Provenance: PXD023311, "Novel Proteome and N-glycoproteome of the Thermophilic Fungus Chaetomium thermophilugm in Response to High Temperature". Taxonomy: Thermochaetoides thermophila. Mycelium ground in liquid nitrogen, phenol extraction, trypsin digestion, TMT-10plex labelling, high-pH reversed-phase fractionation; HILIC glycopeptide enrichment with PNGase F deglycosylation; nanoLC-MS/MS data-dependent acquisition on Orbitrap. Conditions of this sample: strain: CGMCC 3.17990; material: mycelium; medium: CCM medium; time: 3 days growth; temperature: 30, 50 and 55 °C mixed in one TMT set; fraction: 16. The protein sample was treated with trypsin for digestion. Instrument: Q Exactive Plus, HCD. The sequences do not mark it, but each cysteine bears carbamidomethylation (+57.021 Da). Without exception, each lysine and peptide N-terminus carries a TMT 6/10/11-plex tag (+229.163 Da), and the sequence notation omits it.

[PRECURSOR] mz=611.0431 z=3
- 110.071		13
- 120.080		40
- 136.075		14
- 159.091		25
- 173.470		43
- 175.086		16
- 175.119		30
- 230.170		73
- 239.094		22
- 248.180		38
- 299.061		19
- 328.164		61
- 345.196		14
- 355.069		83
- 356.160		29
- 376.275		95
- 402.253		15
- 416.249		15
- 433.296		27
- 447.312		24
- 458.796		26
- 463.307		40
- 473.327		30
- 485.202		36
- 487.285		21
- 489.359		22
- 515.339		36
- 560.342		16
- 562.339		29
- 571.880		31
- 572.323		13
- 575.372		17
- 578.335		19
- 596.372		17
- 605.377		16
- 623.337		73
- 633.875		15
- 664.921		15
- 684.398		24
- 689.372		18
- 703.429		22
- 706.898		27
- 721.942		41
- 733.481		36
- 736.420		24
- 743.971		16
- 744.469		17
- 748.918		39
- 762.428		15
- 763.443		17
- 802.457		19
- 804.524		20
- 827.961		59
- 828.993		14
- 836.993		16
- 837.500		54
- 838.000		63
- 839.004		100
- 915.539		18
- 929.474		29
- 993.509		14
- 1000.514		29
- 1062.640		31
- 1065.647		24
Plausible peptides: {"DKTLIIWNLTR": "high"}
Modified residues: only the fixed ones
Elemental formula: C79[13C]8H145N19[15N]2O21
Explained intensity: 20%
Neutral mass: 1830.107 Da
Order not fixed by the main ion series: K2-T3, L9-T10
Interpreted peaks:
mz,ion
159.09,imm(W)
175.12,y1
230.17,cleaved tag
345.20,b1
402.25,b3^2
458.80,b4^2
515.34,b5^2
571.88,b6^2
664.92,b7^2
689.37,y5
721.94,b8^2
743.97,y10^2
744.47,y10^2 iso1
802.46,y6
915.54,y7